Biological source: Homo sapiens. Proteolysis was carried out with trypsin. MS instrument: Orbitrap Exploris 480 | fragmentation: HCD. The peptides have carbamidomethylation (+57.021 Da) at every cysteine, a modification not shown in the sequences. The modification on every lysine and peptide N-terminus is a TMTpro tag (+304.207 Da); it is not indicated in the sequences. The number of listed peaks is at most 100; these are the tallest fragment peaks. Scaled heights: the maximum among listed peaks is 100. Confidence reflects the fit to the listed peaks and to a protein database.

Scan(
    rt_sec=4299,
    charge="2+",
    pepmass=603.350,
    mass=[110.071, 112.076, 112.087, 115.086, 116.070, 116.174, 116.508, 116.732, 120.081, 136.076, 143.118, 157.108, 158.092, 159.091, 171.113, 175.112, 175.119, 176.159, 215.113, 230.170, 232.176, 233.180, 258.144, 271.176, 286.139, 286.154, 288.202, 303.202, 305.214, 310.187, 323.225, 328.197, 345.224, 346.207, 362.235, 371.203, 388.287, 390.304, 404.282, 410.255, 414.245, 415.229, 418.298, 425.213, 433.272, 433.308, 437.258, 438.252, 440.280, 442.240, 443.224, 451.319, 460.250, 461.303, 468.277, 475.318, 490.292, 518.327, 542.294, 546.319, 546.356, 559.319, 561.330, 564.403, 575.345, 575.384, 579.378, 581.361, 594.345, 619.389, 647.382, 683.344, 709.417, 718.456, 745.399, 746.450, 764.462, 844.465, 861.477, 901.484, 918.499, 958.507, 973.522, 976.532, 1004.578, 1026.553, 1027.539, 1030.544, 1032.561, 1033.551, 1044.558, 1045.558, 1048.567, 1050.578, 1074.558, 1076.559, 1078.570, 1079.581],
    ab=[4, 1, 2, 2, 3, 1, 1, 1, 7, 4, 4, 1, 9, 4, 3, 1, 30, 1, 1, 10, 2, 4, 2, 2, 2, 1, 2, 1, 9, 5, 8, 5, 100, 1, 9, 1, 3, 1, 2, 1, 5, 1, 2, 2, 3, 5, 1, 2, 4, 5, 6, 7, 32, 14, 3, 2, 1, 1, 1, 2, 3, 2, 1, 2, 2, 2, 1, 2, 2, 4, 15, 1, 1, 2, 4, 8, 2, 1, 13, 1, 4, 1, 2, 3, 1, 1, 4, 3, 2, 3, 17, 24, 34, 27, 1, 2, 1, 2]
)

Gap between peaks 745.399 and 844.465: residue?
With a residue mass of 99.068, valine (V) matches the gap of 99.066.

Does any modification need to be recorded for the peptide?
Yes, this peptide has deamidation on N5.

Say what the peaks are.
175.119 y1
288.202 y2
345.224 y3
460.250 y4
559.319 y5
745.399 y6
844.465 y7
362.235 b1
461.303 b2
647.382 b3
746.450 b4
861.477 b5
918.499 b6
157.108 y1-H2O
158.092 y1-NH3
271.176 y2-NH3
328.197 y3-NH3
442.240 y4-H2O
443.224 y4-NH3
542.294 y5-NH3
433.308 a2
619.389 a3
718.456 a4
594.345 parent-H2O^2+
143.118 GL-CO internal
171.113 GL internal
286.139 N[Deamidated]GL internal
286.154 VW internal
112.087 R-NH3 immonium
159.091 W immonium
305.214 whole tag

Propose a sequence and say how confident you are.
GVWVN[Deamidated]GLR [99%]

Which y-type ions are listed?
y1, y2, y3, y4, y5, y6 and y7.

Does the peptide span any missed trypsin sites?
No, none.

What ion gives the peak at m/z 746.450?
m/z: 746.450 | Ion: b4 | Description: the first 4 residues (GVWV), charge 1+